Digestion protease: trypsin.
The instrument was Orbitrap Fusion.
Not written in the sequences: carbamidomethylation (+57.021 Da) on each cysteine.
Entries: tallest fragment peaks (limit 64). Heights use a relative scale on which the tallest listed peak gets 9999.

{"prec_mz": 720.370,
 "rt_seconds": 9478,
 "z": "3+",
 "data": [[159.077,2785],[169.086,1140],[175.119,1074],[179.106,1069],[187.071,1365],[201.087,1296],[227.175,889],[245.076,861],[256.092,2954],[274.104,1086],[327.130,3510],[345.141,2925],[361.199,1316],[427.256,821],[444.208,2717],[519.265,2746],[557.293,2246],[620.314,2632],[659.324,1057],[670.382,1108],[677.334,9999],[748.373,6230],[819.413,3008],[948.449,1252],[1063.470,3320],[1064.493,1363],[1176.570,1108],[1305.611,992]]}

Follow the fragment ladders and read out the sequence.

Charge 3+ and m/z 720.370 put the neutral mass of the precursor at 2158.088 Da.

Take water plus a proton (19.018) as the start and read the y series from the C-terminus:
y1 175.119: +156.101 = R
y2 361.199: +186.080 = W
y4 519.265: +158.066 = a gap that fits A + S, or G + T (order open)
y5 620.314: +101.049 = T
y6 677.334: +57.020 = G
y7 748.373: +71.039 = A
y8 819.413: +71.040 = A
y9 948.449: +129.036 = E
y10 1063.470: +115.021 = D
y11 1176.570: +113.100 = L/I
y12 1305.611: +129.041 = E
From the last y ion to the whole peptide (MH+): 853.48 = an unassigned stretch

From a start of one proton (1.007), the b ions read from the N-terminal end:
b? 187.071: +186.064 = a gap that fits W, or A + D, or E + G (order open)
b? 274.104: +87.033 = S
b? 345.141: +71.037 = A
b? 444.208: +99.067 = V
b? 557.293: +113.085 = L/I
b? 670.382: +113.089 = L/I

Between the cleavages of b 670.382 and y 1305.611, by the precursor mass: 184.11 = a gap that fits A + L/I (order open)

From these steps alone: <gap 186.064>SAVLL<gap 184.11>ELDEAAGT<gap 158.066>WR. L is written for L/I.

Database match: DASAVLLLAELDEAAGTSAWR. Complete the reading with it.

DA weighs 186.064, for the gap of 186.064.
LA weighs 184.121, for the gap of 184.11.
SA weighs 158.069, for the gap of 158.066.
Its calculated mass is 2158.091 Da, and the precursor gives 2158.088.

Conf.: very strong
Explained peaks: 175.12 y1; 361.20 y2; 519.27 y4; 620.31 y5; 677.33 y6; 748.37 y7; 819.41 y8; 948.45 y9; 1063.47 y10; 1176.57 y11; 1305.61 y12; 187.07 b2; 274.10 b3; 345.14 b4; 444.21 b5; 557.29 b6; 670.38 b7; 659.32 y6-H2O; 256.09 b3-H2O; 327.13 b4-H2O; 159.08 a2; 201.09 internal AE; 227.18 internal LL; 245.08 internal DE; 427.26 internal LLAE